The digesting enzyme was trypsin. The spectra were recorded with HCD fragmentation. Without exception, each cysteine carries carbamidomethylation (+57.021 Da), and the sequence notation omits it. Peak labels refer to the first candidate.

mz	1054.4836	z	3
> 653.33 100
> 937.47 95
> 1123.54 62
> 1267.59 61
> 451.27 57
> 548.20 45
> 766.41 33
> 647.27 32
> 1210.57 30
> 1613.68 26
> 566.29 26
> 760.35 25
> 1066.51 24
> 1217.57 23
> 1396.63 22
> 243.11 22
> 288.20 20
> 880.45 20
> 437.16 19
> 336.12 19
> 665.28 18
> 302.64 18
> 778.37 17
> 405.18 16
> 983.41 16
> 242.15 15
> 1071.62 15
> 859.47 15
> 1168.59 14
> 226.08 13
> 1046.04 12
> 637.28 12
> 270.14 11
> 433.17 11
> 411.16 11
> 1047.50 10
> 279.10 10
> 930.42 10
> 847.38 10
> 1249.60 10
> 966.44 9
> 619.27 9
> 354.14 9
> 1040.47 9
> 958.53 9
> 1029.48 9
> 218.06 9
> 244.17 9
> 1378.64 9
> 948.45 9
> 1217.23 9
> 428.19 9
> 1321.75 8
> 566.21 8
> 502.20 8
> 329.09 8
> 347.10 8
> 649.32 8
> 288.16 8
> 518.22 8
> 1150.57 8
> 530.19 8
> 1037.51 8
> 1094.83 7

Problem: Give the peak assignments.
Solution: 288.20 y2, 451.27 y3, 566.29 y4, 653.33 y5, 766.41 y6, 880.45 y7, 937.47 y8, 1066.51 y9, 1123.54 y10, 1210.57 y11, 1267.59 y12, 1396.63 y13, 1613.68 y15, 566.21 b5, 665.28 b6, 778.37 b7, 966.44 b9, 433.17 b4-H2O, 548.20 b5-H2O, 647.27 b6-H2O, 760.35 b7-H2O, 847.38 b8-H2O, 1047.50 b10-H2O, 637.28 a6, 218.06 internal-GC, 242.15 internal-IQ, 243.11 internal-QN, 270.14 internal-STV-H2O, 279.10 internal-YD, 288.16 internal-STV, 329.09 internal-GCE-H2O, 336.12 internal-GYD, 347.10 internal-GCE, 428.19 internal-QNQG, 437.16 internal-TGYD

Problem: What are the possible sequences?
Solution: ETGYDVLSTVIQNQGCEGSGEGNISDYIR
Confidence: confident, 99%